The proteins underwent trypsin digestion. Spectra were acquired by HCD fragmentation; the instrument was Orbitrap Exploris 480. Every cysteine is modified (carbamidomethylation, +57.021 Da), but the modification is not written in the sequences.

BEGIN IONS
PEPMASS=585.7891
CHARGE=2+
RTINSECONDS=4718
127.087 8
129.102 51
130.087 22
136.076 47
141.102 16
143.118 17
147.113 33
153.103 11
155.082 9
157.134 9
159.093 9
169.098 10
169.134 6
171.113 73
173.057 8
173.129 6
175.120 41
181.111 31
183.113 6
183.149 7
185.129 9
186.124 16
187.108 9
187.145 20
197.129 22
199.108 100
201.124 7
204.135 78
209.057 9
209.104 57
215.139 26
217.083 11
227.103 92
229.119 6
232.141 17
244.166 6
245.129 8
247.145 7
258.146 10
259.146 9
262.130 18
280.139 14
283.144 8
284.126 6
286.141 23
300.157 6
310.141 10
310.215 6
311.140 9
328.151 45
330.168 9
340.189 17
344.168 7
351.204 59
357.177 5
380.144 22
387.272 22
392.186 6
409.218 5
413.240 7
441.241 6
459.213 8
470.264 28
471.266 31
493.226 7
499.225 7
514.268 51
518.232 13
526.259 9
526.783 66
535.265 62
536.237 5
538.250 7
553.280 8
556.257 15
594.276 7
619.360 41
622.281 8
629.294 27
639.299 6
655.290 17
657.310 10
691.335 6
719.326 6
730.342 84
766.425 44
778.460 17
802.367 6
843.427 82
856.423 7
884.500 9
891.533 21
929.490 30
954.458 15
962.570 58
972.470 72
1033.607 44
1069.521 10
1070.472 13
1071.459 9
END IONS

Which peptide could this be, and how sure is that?
1. TPEITDYFGK - confident, 99%

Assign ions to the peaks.
y1 +K 147.113 | y2 +G 204.135 | y3 +F 351.204 | y4 +Y 514.268 | y5 +D 629.294 | y6 +T 730.342 | y7 +I 843.427 | y8 +E 972.470 | y9 +P 1069.521 | y9++ 535.265 | b2 +TP 199.108 | b3 +E 328.151 | b6 +ITD 657.310 | y1-H2O 129.102 | y1-NH3 130.087 | y2-H2O 186.124 | y2-NH3 187.108 | y8-H2O 954.458 | y9-H2O++ 526.259 | b3-H2O 310.141 | b6-H2O 639.299 | b7-H2O 802.367 | a2 171.113 | a3 300.157 | int. IT-CO 187.145 | int. IT-H2O 197.129 | int. IT 215.139 | int. TD 217.083 | int. PE 227.103 | int. YF-CO 283.144 | int. YF 311.140 | int. ITD 330.168 | int. PEI 340.189 | int. TDY 380.144 | int. EITD 459.213 | int. PEITDY 719.326 | Y immonium 136.076
Probably co-isolated: HAAIYLDVLR, charge 2, m/z 585.84; its peaks: y1 175.120 | b2 209.104 | b3 280.139 | y3 387.272 | y7 891.533 | y8 962.570 | y9 1033.607